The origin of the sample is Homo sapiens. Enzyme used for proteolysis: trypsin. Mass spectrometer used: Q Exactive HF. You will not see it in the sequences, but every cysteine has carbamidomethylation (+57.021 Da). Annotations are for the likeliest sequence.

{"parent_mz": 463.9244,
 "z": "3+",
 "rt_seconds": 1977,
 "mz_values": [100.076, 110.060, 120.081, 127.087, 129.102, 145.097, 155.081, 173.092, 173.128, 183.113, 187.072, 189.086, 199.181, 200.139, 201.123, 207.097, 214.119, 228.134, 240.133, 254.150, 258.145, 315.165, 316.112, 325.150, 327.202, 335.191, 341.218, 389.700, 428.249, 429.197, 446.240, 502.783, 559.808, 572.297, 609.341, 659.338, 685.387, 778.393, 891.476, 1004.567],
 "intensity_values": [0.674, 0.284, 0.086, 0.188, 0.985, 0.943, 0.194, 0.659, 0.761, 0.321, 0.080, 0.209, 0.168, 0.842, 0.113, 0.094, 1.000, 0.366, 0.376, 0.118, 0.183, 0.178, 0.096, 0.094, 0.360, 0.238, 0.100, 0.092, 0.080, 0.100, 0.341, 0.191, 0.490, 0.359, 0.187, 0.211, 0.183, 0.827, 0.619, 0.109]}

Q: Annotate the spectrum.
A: 207.097 y2 +ST; 335.191 y3 +K; 778.393 y7; 389.700 y7^2; 891.476 y8 +L; 446.240 y8^2; 1004.567 y9 +L; 502.783 y9^2; 559.808 y10^2 +N; 609.341 y11^2 +V; 173.092 b2 +AT; 189.086 y2-H2O; 155.081 b2-H2O; 254.150 b3-H2O; 145.097 a2; 315.165 int(TVN); 316.112 int(GEE); 327.202 int(VNL); 341.218 int(NLL); 428.249 int(TVNL); 429.197 int(LGEE)

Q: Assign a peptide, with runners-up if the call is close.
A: ATVNLLGEEKKST, confident

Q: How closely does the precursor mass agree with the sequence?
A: With a calculated m/z of 463.9243, the error comes to +0.2 ppm.